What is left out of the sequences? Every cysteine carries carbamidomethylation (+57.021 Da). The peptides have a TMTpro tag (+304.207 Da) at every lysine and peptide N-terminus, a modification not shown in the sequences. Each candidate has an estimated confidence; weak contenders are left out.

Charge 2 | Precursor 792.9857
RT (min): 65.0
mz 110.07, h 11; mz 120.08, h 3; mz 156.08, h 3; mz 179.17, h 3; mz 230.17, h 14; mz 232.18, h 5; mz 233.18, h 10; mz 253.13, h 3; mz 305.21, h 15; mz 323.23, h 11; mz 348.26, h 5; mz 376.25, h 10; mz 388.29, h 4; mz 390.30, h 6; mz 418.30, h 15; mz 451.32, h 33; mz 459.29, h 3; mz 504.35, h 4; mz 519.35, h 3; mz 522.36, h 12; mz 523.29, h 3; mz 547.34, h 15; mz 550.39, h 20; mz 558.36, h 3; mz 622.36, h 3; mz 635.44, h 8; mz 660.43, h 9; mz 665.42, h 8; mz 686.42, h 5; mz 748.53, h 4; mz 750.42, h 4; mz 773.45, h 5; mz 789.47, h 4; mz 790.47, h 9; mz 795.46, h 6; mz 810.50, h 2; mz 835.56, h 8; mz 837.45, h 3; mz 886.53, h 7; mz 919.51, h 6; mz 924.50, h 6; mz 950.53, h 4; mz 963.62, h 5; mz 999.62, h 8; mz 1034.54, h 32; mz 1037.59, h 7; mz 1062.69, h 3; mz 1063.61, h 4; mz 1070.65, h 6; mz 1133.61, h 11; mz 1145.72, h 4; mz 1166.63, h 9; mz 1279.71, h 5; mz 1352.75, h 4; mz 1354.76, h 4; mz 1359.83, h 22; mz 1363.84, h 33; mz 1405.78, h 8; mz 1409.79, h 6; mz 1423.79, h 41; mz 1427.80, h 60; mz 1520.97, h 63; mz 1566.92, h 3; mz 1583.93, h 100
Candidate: AM(ox)VQSLLAK (high, 90%)
Chemical formula: C58[13C]14H127N13[15N]4O19S
Precursor mass error: +0.2 ppm
Explained intensity: 23%
Bonds covered: 8 of 8
Source protein: ADP-ribosylhydrolase ARH3 (Adprs, F7FP45)
Protein positions: 90-98
Taxon: Rattus norvegicus
Precursor neutral mass: 1583.957 Da
What each peak is: 305.21 (cleaved tag), 348.26 (a1), 376.25 (b1), 451.32 (y1), 459.29 (b2-CH4SO), 504.35 (y2-H2O), 522.36 (y2), 523.29 (b2), 558.36 (b3-CH4SO), 622.36 (b3), 635.44 (y3), 686.42 (b4-CH4SO), 748.53 (y4), 750.42 (b4), 773.45 (b5-CH4SO), 835.56 (y5), 837.45 (b5), 886.53 (b6-CH4SO), 950.53 (b6), 963.62 (y6), 999.62 (b7-CH4SO), 1062.69 (y7), 1063.61 (b7), 1070.65 (b8-CH4SO), 1145.72 (y8-CH4SO)

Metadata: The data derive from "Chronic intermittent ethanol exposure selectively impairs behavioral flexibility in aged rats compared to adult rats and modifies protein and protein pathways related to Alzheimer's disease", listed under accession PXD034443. This sample is of Rattus norvegicus origin. Sample conditions: material: hippocampus; time: aged (70 weeks old at start); tmt mix: ethanol gavage and water gavage rats; fraction: 16. Protein cleavage by trypsin. Note that the instrument was Q Exactive HF.